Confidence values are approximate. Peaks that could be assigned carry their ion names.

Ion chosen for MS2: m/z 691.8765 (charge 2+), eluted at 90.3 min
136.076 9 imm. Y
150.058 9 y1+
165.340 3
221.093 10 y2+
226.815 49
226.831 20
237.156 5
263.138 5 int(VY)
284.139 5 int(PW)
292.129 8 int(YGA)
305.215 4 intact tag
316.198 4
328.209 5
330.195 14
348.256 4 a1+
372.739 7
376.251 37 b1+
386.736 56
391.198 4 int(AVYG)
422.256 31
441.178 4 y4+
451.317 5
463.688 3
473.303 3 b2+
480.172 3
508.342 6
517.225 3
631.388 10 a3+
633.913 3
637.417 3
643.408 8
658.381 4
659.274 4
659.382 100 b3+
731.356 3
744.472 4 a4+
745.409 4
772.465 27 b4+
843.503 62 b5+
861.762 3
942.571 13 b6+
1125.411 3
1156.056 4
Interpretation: [TMTpro]-APWIAVYGAM
Confidence: secure
Could also be: none close
Modified residues: a TMTpro tag on the N-terminus
Precursor error: -0.3 ppm
Bonds covered: 8 of 9
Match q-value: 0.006
Cleavage: one end was not made by the enzyme

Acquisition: The proteins were cleaved with trypsin. The peptides were measured on Orbitrap Fusion Lumos.